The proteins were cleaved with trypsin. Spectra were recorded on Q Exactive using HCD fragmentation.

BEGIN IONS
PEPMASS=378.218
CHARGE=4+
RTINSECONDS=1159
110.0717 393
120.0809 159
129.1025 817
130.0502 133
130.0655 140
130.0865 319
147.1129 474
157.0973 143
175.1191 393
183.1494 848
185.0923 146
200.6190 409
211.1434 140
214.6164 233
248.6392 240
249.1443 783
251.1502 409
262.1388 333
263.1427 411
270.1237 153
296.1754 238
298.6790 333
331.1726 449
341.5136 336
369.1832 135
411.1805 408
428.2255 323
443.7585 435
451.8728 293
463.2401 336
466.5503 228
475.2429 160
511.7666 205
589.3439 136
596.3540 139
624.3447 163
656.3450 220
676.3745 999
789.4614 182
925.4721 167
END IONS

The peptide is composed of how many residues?
The peptide is 14 residues long.

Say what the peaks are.
175.12 y1; 214.62 b4(2+); 263.14 b5(2+); 296.18 y8(3+); 331.17 b3; 428.23 b4; 443.76 y8(2+); 589.34 y5; 596.35 a6; 624.34 b6; 676.37 y6; 789.46 y7

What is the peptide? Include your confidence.
1) SSRPPVPISNATKR - 0.99

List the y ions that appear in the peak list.
y1, y5, y6, y7 and y8.